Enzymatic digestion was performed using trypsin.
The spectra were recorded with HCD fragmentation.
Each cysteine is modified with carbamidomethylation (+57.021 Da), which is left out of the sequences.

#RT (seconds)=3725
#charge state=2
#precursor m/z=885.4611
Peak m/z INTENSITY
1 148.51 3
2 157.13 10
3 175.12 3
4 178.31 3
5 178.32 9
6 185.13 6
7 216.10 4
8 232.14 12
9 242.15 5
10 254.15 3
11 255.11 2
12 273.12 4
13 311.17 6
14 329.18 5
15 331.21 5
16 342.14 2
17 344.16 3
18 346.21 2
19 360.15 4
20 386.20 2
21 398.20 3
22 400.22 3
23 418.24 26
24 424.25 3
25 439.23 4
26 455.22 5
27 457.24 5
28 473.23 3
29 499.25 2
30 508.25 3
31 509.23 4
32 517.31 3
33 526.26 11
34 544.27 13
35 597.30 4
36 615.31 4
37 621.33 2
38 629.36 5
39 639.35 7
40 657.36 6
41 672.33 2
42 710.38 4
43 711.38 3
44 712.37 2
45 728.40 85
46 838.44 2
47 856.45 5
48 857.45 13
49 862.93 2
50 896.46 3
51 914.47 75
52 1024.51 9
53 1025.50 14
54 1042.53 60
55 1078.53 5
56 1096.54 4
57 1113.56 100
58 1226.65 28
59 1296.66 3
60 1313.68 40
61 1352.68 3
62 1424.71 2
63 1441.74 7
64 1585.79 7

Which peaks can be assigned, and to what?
{"175.12": "y1+", "232.14": "y2+", "331.21": "y3+", "418.24": "y4+", "517.31": "y5+", "857.45": "y8+", "914.47": "y9+", "1113.56": "y11+", "1226.65": "y12+", "1313.68": "y13+", "1441.74": "y14+", "1585.79": "y16+", "185.13": "b2+", "242.15": "b3+", "329.18": "b4+", "457.24": "b5+", "544.27": "b6+", "657.36": "b7+", "856.45": "b9+", "1352.68": "b14+", "1096.54": "y11-NH3+", "1296.66": "y13-NH3+", "1424.71": "y14-NH3+", "712.37": "y14-H2O++", "311.17": "b4-H2O+", "439.23": "b5-H2O+", "526.26": "b6-H2O+", "639.35": "b7-H2O+", "710.38": "b8-H2O+", "838.44": "b9-H2O+", "1024.51": "b11-H2O+", "157.13": "a2+", "629.36": "a7+", "216.10": "int. SQ", "255.11": "int. GSQ-H2O", "273.12": "int. GSQ", "360.15": "int. GSQS", "386.20": "int. IGSQ", "398.20": "int. PNVS", "400.22": "int. QSLA"}

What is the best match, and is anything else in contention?
  AIGSQSLAQGEPNVSVGR	99%

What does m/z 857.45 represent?
It is y8+ at m/z 857.45: the last 8 residues (EPNVSVGR), charge 1+.

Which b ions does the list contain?
b2, b3, b4, b5, b6, b7, b9 and b14.

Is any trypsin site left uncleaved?
Count: 0.

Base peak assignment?
That's y11+ at m/z 1113.56, in other words the last 11 residues (AQGEPNVSVGR), charge 1+.